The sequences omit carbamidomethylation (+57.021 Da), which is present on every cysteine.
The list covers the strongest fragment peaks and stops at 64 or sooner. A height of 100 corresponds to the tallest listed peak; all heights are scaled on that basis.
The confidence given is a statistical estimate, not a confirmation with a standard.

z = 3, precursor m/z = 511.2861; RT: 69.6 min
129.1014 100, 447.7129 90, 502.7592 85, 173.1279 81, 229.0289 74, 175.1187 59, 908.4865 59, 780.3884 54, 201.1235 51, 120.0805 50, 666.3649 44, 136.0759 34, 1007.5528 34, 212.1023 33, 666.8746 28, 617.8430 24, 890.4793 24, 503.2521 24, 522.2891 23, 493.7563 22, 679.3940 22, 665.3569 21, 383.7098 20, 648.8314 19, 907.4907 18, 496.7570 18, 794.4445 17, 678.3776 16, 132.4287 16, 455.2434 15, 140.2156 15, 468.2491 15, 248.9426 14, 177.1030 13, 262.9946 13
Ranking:
1) SIPNIVKDDLYVR, 0.99
Modified residues: none; Chemical formula: C69H114N18O21; Calculated mass: 1530.8406 Da; Share of listed intensity explained: 39%; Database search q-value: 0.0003; From protein: LIM domain only protein 7 (LMO7, Q8WWI1)
Annotated peaks: {"175.1187": "y1", "665.3569": "y5", "780.3884": "y6", "908.4865": "y7", "1007.5528": "y8", "617.8430": "y10++", "666.3649": "y11++", "201.1235": "b2", "890.4793": "y7-H2O", "173.1279": "a2", "136.0759": "immonium Y"}

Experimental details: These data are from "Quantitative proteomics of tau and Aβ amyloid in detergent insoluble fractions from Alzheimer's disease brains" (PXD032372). The sample under study is from Homo sapiens. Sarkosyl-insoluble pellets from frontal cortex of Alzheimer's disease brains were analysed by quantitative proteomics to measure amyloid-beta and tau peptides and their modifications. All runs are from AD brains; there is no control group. Conditions of this sample: material: frontal cortex; clinical group: Alzheimer's disease. The peptides come from proteins digested with trypsin. The fragmentation method was HCD, and the measurements were made on Orbitrap Eclipse.